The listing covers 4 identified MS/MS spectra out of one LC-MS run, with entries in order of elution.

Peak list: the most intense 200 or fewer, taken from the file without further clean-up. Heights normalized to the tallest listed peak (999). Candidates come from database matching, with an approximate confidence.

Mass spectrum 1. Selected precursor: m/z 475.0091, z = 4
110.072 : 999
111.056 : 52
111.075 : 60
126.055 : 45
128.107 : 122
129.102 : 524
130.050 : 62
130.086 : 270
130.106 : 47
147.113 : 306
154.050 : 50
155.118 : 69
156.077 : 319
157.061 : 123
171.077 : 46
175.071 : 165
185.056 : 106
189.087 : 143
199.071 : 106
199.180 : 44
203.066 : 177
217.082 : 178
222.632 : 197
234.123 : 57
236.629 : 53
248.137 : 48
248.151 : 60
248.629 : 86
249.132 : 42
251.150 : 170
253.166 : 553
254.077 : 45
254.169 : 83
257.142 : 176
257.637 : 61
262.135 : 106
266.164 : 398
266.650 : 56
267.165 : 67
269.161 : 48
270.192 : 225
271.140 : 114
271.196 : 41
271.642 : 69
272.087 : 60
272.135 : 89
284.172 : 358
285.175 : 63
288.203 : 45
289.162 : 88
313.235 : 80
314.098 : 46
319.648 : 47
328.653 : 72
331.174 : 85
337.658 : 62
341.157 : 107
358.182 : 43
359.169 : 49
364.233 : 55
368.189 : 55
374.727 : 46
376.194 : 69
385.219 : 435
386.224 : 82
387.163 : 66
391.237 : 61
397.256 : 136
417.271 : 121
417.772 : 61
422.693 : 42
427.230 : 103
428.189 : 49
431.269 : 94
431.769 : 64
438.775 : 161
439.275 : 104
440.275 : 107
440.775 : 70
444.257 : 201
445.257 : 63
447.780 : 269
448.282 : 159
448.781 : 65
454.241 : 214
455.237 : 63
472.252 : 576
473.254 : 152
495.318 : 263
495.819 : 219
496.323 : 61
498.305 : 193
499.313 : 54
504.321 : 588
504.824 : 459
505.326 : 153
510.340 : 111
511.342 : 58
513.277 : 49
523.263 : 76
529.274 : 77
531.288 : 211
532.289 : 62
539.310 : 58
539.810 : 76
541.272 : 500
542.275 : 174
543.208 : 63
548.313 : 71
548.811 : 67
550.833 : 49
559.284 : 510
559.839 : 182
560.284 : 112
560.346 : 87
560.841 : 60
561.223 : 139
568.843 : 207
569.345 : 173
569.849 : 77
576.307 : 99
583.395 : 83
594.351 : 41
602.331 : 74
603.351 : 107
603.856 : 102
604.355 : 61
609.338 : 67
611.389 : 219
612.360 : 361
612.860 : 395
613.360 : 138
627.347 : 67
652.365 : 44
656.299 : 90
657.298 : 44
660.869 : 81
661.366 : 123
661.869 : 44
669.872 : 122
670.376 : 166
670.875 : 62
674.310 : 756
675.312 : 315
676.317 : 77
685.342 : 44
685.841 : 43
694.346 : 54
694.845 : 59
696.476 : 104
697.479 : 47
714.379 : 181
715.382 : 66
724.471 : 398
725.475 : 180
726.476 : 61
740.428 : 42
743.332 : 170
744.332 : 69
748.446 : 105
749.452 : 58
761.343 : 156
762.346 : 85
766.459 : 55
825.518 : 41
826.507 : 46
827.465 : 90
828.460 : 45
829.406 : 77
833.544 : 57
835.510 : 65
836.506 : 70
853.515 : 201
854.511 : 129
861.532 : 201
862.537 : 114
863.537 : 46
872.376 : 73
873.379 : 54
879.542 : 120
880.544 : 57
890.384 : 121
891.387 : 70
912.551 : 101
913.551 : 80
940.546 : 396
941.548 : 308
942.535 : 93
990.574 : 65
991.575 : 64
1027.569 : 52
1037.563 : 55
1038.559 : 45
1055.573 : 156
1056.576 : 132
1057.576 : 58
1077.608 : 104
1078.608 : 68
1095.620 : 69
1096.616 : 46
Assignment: LRDSSDSELLRDILHK
Match probability: 0.99
Other candidates: none found
Calculated mass: 1896.0065 Da; Share of listed intensity explained: 63%; Bond coverage: 13 of 15
Peak identities: 110.072 = imm(H); 111.075 = imm(H) isotope; 129.102 = y1-H2O; 130.086 = y1-NH3; 130.106 = y1-H2O isotope; 147.113 = y1; 157.061 = int. SS-H2O; 175.071 = int. SS; 185.056 = int. DS-H2O; 189.087 = int. SE-CO; 199.071 = int. SE-H2O; 203.066 = int. DS; 217.082 = int. SE; 236.629 = b4 2+; 251.150 = int. LH; 253.166 = b2-NH3; 254.169 = b2-NH3 isotope; 270.192 = b2; 271.140 = b5-H2O 2+; 271.196 = b2 isotope; 271.642 = b5-H2O 2+ isotope; 272.135 = int. RD; 284.172 = y2; 285.175 = y2 isotope; 328.653 = b6-H2O 2+; 337.658 = b6 2+; 341.157 = int. RDS-H2O; 359.169 = int. RDS; 364.233 = int. ILH; 368.189 = b3-NH3; 385.219 = b3; 386.224 = b3 isotope; 391.237 = y6 2+; 397.256 = y3; 438.775 = y7-H2O 2+; 439.275 = y7-H2O 2+ isotope; 444.257 = a4; 445.257 = a4 isotope; 447.780 = y7 2+; 448.282 = y7 2+ isotope; 448.781 = y7 2+ 2nd isotope; 454.241 = b4-H2O; 472.252 = b4; 473.254 = b4 isotope; 495.318 = y8-H2O 2+; 495.819 = y8-H2O 2+ isotope; 496.323 = y8-H2O 2+ 2nd isotope; 498.305 = int. LLRD; 499.313 = int. LLRD isotope; 504.321 = y8 2+; 504.824 = y8 2+ isotope; 505.326 = y8 2+ 2nd isotope; 510.340 = y4; 511.342 = y4 isotope; 531.288 = a5; 532.289 = a5 isotope; 541.272 = b5-H2O; 542.275 = b5-H2O isotope; 559.284 = b5; 559.839 = y9-H2O 2+; 560.284 = b5 isotope; 568.843 = y9 2+; 569.345 = y9 2+ isotope; 569.849 = y9 2+ 2nd isotope; 603.351 = y10-H2O 2+; 603.856 = y10-H2O 2+ isotope; 604.355 = y10-H2O 2+ 2nd isotope; 612.360 = y10 2+; 612.860 = y10 2+ isotope; 613.360 = y10 2+ 2nd isotope; 656.299 = b6-H2O; 657.298 = b6-H2O isotope; 660.869 = y11-H2O 2+; 661.366 = y11-H2O 2+ isotope; 661.869 = y11-H2O 2+ 2nd isotope; 669.872 = y11 2+; 670.376 = y11 2+ isotope; 670.875 = y11 2+ 2nd isotope; 674.310 = b6; 675.312 = b6 isotope; 676.317 = b6 2nd isotope; 685.342 = b12-H2O 2+; 685.841 = b12-H2O 2+ isotope; 694.346 = b12 2+; 694.845 = b12 2+ isotope; 743.332 = b7-H2O; 744.332 = b7-H2O isotope; 761.343 = b7; 762.346 = b7 isotope; 872.376 = b8-H2O; 873.379 = b8-H2O isotope; 890.384 = b8; 891.387 = b8 isotope

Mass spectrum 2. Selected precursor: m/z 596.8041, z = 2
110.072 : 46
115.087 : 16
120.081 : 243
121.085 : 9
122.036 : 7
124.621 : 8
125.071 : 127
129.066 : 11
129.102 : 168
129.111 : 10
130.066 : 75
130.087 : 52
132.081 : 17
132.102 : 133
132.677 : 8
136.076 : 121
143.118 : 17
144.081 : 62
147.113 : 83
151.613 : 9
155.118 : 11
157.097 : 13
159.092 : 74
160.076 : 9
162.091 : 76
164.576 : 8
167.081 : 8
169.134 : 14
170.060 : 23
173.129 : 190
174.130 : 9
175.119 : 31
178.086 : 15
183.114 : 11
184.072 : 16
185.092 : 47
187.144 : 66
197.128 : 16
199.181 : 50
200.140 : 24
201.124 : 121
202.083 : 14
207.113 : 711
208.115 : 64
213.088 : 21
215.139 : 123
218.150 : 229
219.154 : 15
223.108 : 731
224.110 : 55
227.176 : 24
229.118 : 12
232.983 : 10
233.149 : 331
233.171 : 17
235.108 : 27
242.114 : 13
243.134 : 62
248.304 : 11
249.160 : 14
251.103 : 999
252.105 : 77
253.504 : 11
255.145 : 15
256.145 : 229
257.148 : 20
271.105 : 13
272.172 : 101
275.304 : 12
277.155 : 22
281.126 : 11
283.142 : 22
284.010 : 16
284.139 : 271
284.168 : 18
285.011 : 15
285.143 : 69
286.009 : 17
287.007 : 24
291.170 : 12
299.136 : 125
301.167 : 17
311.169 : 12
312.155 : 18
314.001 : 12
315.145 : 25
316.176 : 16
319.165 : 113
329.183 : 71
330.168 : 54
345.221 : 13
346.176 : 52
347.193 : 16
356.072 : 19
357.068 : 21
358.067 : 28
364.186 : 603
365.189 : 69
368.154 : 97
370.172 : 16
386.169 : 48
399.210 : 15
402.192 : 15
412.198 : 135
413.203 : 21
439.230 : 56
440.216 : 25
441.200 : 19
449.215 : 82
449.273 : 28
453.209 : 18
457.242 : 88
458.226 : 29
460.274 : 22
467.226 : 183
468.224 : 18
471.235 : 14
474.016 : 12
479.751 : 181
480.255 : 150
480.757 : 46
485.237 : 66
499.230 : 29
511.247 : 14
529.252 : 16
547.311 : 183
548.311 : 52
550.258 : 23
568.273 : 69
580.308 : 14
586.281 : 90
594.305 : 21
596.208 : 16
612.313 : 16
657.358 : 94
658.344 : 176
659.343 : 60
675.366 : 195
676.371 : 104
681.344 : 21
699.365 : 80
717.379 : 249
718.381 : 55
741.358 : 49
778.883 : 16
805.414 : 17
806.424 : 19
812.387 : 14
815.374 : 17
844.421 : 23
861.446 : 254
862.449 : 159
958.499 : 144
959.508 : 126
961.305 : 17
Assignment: SFPWQSLEAK
Match probability: 0.99
Other candidates: none found
Calculated mass: 1191.5924 Da; Share of listed intensity explained: 36%; Bond coverage: 8 of 9
Peak identities: 120.081 = imm(F); 121.085 = imm(F) isotope; 129.102 = y1-H2O; 130.087 = y1-NH3; 147.113 = y1; 159.092 = imm(W); 200.140 = y2-H2O; 201.124 = y2-NH3; 207.113 = a2; 208.115 = a2 isotope; 218.150 = y2; 219.154 = y2 isotope; 235.108 = b2; 329.183 = y3-H2O; 330.168 = y3-NH3; 347.193 = y3; 412.198 = int. PWQ; 413.203 = int. PWQ isotope; 458.226 = int. QSLE; 460.274 = y4; 479.751 = y8 2+; 480.255 = y8 2+ isotope; 480.757 = y8 2+ 2nd isotope; 499.230 = int. PWQS; 547.311 = y5; 548.311 = y5 isotope; 612.313 = int. PWQSL; 657.358 = y6-H2O; 658.344 = y6-NH3; 659.343 = y6-NH3 isotope; 675.366 = y6; 676.371 = y6 isotope; 741.358 = int. PWQSLE; 844.421 = y7-NH3; 861.446 = y7; 862.449 = y7 isotope; 958.499 = y8; 959.508 = y8 isotope

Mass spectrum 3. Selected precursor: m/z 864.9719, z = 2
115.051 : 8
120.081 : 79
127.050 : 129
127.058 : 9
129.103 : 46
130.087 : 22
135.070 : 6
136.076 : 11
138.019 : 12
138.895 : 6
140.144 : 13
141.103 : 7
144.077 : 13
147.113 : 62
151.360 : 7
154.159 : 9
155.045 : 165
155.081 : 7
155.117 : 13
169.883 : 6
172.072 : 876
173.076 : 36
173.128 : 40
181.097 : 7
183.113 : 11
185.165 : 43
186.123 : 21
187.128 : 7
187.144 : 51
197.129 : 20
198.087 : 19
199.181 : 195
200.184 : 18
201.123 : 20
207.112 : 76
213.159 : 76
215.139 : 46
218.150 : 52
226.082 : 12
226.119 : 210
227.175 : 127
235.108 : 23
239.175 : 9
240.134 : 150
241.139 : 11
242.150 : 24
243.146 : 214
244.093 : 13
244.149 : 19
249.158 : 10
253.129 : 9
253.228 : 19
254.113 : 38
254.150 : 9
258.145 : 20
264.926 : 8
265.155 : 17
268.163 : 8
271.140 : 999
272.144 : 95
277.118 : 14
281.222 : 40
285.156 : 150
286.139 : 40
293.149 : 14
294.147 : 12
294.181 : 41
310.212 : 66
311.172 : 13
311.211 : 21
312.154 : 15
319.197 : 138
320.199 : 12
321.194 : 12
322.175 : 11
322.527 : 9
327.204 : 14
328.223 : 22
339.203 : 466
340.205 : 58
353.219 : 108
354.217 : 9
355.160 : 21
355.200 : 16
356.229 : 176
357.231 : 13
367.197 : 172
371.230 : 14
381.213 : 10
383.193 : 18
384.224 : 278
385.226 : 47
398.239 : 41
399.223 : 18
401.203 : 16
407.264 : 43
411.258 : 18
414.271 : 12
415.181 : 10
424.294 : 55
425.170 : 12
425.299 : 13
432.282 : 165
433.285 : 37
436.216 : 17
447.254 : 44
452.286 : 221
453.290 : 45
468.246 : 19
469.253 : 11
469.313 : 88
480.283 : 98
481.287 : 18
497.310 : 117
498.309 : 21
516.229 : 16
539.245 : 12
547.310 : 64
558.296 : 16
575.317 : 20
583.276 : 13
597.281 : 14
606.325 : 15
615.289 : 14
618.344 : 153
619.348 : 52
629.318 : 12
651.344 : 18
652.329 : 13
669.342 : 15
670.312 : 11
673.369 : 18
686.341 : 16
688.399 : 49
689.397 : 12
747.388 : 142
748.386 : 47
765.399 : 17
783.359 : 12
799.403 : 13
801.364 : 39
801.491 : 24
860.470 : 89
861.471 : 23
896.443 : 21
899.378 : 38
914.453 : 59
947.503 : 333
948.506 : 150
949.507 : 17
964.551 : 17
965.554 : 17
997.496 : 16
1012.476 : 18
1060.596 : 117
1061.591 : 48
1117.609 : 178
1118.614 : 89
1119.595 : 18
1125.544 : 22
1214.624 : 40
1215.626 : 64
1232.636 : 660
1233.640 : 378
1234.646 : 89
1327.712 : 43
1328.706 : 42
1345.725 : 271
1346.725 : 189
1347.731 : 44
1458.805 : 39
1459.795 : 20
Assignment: GNVLLN[Deamidated]GLSLEADITAK
Match probability: 0.99
Other candidates: none found
Calculated mass: 1727.9305 Da; Share of listed intensity explained: 72%; Bond coverage: 15 of 16
Peak identities: 129.103 = y1-H2O; 130.087 = y1-NH3; 144.077 = a2; 147.113 = y1; 155.045 = b2-NH3; 172.072 = b2; 173.076 = b2 isotope; 185.165 = int. VL-CO; 187.144 = int. IT-CO; 197.129 = int. IT-H2O; 199.181 = int. LL-CO; 200.184 = int. LL-CO isotope; 201.123 = y2-NH3; 213.159 = int. VL; 215.139 = int. IT; 218.150 = y2; 227.175 = int. LL; 240.134 = int. GLS-H2O; 241.139 = int. GLS-H2O isotope; 243.146 = a3; 244.149 = a3 isotope; 253.129 = b3-H2O; 254.113 = b3-NH3; 258.145 = int. GLS; 271.140 = b3; 272.144 = b3 isotope; 286.139 = int. LN[Deamidated]G; 319.197 = y3; 320.199 = y3 isotope; 327.204 = int. NVL; 356.229 = a4; 357.231 = a4 isotope; 367.197 = b4-NH3; 371.230 = int. GLSL; 384.224 = b4; 385.226 = b4 isotope; 399.223 = int. LLN[Deamidated]G; 401.203 = int. SLEA; 414.271 = y4-H2O; 432.282 = y4; 433.285 = y4 isotope; 469.313 = a5; 480.283 = b5-NH3; 481.287 = b5-NH3 isotope; 497.310 = b5; 498.309 = b5 isotope; 547.310 = y5; 618.344 = y6; 619.348 = y6 isotope; 651.344 = b7-H2O; 652.329 = b7-NH3; 673.369 = y13 2+; 747.388 = y7; 748.386 = y7 isotope; 860.470 = y8; 861.471 = y8 isotope; 947.503 = y9; 948.506 = y9 isotope; 949.507 = y9 2nd isotope; 964.551 = b10-H2O; 965.554 = b10-H2O isotope; 1060.596 = y10; 1061.591 = y10 isotope; 1117.609 = y11; 1118.614 = y11 isotope; 1214.624 = y12-H2O; 1232.636 = y12; 1233.640 = y12 isotope; 1234.646 = y12 2nd isotope; 1327.712 = y13-H2O; 1328.706 = y13-H2O isotope; 1345.725 = y13; 1346.725 = y13 isotope; 1347.731 = y13 2nd isotope; 1458.805 = y14

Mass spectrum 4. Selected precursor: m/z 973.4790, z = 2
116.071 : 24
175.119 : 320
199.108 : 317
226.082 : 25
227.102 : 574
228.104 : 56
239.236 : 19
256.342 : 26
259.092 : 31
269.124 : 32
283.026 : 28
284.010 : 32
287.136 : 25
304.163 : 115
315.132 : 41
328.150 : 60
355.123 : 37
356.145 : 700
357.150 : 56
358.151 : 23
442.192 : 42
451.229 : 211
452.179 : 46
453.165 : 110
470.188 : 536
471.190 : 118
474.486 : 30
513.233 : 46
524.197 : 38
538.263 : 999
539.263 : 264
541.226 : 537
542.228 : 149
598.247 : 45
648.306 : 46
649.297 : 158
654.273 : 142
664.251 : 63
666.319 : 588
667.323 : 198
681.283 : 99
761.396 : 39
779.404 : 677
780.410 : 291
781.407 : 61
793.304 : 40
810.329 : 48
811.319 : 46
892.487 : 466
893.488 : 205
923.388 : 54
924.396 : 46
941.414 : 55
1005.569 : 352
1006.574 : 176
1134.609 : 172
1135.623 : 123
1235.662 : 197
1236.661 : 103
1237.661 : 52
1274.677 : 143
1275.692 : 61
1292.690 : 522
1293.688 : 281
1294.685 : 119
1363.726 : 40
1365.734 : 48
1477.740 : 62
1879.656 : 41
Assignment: [Acetyl]-APEENAGTELLLQSFER
Match probability: 0.99
Other candidates: none found
Calculated mass: 1944.9429 Da; Share of listed intensity explained: 88%; Bond coverage: 12 of 16
Peak identities: 175.119 = y1; 199.108 = int. PE-CO; 227.102 = int. PE; 228.104 = int. PE isotope; 259.092 = int. EE; 287.136 = y2-NH3; 304.163 = y2; 315.132 = int. ENA; 356.145 = int. PEE; 357.150 = int. PEE isotope; 358.151 = int. PEE 2nd isotope; 451.229 = y3; 470.188 = int. PEEN; 471.190 = int. PEEN isotope; 538.263 = y4; 539.263 = y4 isotope; 541.226 = int. PEENA; 542.228 = int. PEENA isotope; 598.247 = int. PEENAG; 648.306 = y5-H2O; 649.297 = y5-NH3; 654.273 = b6; 666.319 = y5; 667.323 = y5 isotope; 761.396 = y6-H2O; 779.404 = y6; 780.410 = y6 isotope; 781.407 = y6 2nd isotope; 892.487 = y7; 893.488 = y7 isotope; 1005.569 = y8; 1006.574 = y8 isotope; 1134.609 = y9; 1235.662 = y10; 1236.661 = y10 isotope; 1237.661 = y10 2nd isotope; 1274.677 = y11-H2O; 1292.690 = y11; 1293.688 = y11 isotope; 1294.685 = y11 2nd isotope; 1363.726 = y12

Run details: The sample comes from Homo sapiens. Proteolysis: trypsin. Spectra were acquired by HCD fragmentation.